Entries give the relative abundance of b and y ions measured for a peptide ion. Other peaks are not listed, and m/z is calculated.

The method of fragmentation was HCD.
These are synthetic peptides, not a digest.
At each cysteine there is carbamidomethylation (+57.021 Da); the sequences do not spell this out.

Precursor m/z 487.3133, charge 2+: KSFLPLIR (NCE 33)
175.119 16 y1
216.134 5 b2
249.674 2 y4++
288.203 1 y2
363.203 2 b3
401.287 1 y3
476.287 4 b4
498.340 63 y4
611.424 19 y5
686.424 2 b6
758.492 47 y6
845.524 100 y7

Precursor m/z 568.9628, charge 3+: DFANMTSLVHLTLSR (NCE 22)
263.103 30 b2
334.140 9 b3
363.716 2 y6++
413.251 2 y7++
448.183 4 b4
469.793 2 y8++
476.283 2 y4
513.309 9 y9++
563.833 32 y10++
579.223 3 b5
589.367 1 y5
629.353 25 y11++
686.374 53 y12++
721.893 100 y13++
726.426 4 y6
825.494 1 y7
1025.610 1 y9
1126.658 1 y10

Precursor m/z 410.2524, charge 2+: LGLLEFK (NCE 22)
147.113 3 y1
171.113 20 b2
284.197 11 b3
294.181 15 y2
325.200 9 y5++
397.281 1 b4
423.224 9 y3
526.324 2 b5
536.308 31 y4
649.392 36 y5
706.413 100 y6

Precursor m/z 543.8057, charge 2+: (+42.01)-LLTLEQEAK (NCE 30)
147.113 8 y1
218.150 9 y2
269.186 33 b2
347.193 6 y3
359.193 3 y6++
370.234 19 b3
409.716 8 y7++
466.258 15 y8++
475.251 13 y4
483.318 3 b4
604.294 57 y5
612.360 2 b5
717.378 74 y6
818.425 100 y7
869.461 2 b7
931.509 21 y8

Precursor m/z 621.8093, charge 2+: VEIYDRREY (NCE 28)
182.081 4 y1
229.118 48 b2
312.167 100 y4++
342.202 11 b3
369.680 7 y5++
466.751 10 b7++
467.225 5 y3
505.266 2 b4
507.754 82 y7++
531.272 24 b8++
572.275 7 y8++
620.293 13 b5
623.326 33 y4
738.353 2 y5
776.394 2 b6
901.416 1 y6
1014.500 2 y7

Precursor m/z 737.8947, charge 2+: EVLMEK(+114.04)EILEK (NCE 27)
147.113 20 y1
229.118 55 b2
276.155 24 y2
342.202 34 b3
389.239 30 y3
473.243 5 b4
501.777 5 y7++
502.324 15 y4
567.297 38 y8++
602.285 3 b5
623.839 100 y9++
631.366 21 y5
673.373 8 y10++
844.423 3 b6
873.504 38 y6
973.466 4 b7
1002.547 67 y7
1086.550 8 b8
1133.587 77 y8
1199.634 7 b9
1246.671 42 y9
1328.677 5 b10

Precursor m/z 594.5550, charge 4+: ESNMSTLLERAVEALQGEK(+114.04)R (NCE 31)
175.119 6 y1
217.082 6 b2
302.164 4 y4++
331.125 8 b3
366.193 4 y5++
417.257 11 y2
422.735 6 y6++
458.254 5 y7++
546.299 12 y3
603.321 100 y4
638.685 4 y16+++
685.879 5 y11++
731.379 76 y5
750.400 12 y12++
806.942 27 y13++
844.464 9 y6
863.484 16 y14++
914.008 8 y15++
915.501 8 y7
957.524 16 y16++

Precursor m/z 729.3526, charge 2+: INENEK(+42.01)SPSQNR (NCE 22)
175.119 6 y1
228.134 17 b2
289.162 14 y2
357.177 15 b3
417.220 6 y3
471.220 9 b4
504.252 5 y4
551.268 4 y9++
600.262 18 b5
601.305 100 y5
615.789 27 y10++
672.811 25 y11++
688.337 86 y6
770.368 34 b6
857.400 26 b7
858.443 35 y7
954.453 1 b8
987.485 14 y8
1041.485 3 b9
1101.528 19 y9
1169.543 4 b10
1230.571 12 y10
1283.586 3 b11
1344.614 1 y11